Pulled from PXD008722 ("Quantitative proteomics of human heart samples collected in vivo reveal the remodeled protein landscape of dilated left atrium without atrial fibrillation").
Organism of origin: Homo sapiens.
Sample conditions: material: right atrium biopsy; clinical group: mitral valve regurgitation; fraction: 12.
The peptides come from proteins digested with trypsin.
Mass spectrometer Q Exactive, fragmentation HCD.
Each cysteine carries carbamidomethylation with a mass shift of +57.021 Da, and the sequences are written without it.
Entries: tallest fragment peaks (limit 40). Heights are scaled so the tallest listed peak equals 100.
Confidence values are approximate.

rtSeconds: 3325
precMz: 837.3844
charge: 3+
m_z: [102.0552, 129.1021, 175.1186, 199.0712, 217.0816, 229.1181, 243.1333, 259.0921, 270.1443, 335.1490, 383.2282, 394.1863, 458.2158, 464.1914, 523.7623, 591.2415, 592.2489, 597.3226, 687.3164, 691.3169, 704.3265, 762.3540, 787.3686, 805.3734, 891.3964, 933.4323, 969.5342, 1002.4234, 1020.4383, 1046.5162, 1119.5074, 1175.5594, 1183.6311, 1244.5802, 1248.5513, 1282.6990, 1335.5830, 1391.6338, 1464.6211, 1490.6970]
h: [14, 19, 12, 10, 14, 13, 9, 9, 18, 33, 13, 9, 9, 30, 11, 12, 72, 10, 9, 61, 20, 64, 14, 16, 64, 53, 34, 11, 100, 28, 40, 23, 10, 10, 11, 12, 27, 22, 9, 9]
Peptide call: KMESDLTQLQ(deam)SEVEEAVQECR, probability 99%
PTMs: deamidation on Q10; Elemental formula: C101H168N28O42S2; Calculated mass: 2509.1312 Da; Error: +0.1 ppm; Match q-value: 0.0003; Taxon: Homo sapiens; Order not shown by the fragments: K1-D5
Peak labels:
m/z 102.0552: Imm-E
m/z 175.1186: y1
m/z 199.0712: int ES-H2O
m/z 217.0816: int ES
m/z 229.1181: int DL
m/z 243.1333: int LQ(deam)
m/z 259.0921: int EE
m/z 335.1490: y2
m/z 394.1863: b7-H2O++
m/z 464.1914: y3
m/z 523.7623: b9++
m/z 591.2415: b5
m/z 592.2489: y4
m/z 687.3164: b12-H2O++
m/z 691.3169: y5
m/z 704.3265: b6
m/z 762.3540: y6
m/z 787.3686: b7-H2O
m/z 805.3734: b7
m/z 891.3964: y7
m/z 933.4323: b8
m/z 1002.4234: y8-H2O
m/z 1020.4383: y8
m/z 1046.5162: b9
m/z 1119.5074: y9
m/z 1175.5594: b10
m/z 1244.5802: b11-H2O
m/z 1248.5513: y10
m/z 1335.5830: y11
m/z 1391.6338: b12
m/z 1464.6211: y12
m/z 1490.6970: b13